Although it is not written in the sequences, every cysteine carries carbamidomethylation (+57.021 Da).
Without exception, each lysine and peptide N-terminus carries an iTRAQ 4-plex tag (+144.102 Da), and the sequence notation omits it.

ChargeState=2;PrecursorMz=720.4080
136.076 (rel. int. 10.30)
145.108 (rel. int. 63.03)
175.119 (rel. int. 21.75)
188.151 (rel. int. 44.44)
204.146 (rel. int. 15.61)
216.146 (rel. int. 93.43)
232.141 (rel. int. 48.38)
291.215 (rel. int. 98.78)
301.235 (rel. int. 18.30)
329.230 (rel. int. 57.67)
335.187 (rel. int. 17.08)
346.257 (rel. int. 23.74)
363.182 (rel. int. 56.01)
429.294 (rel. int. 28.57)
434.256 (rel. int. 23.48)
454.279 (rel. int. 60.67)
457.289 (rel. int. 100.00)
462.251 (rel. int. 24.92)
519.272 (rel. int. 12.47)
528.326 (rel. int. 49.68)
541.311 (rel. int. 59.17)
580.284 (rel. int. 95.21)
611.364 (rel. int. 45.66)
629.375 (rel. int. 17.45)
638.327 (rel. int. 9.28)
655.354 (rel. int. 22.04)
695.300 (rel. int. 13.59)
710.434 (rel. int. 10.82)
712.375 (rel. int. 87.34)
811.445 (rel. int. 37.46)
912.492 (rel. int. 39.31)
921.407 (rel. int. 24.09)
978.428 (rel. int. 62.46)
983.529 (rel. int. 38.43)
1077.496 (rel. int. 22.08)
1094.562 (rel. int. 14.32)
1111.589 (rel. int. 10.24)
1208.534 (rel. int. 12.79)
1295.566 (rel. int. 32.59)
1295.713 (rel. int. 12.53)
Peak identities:
457.289 b3
291.215 y1
216.146 b1
712.375 y5
145.108 intact tag
454.279 y2
541.311 y3
329.230 b2
528.326 b4
611.364 b5-H2O
188.151 a1
912.492 y7
983.529 y8
811.445 y6
429.294 a3
655.354 y4
301.235 a2
629.375 b5
1094.562 y9-NH3
710.434 b6-H2O
136.076 Y immonium
1111.589 y9
638.327 y4-NH3
Top candidate: ALQATVGNSYK [firm, 99%]
Calculated mass: 1438.8024 Da
Explained intensity: 66%
Backbone bonds with an ion: 10 of 10
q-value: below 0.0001
Species: Mus musculus
Order taken from the database: none

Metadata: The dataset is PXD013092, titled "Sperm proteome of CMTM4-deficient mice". The sample was prepared from Mus musculus. Sample details: material: sperm; itraq mix: Cmtm4 knockout and wild type. For digestion, trypsin was used. These spectra were measured on Q Exactive.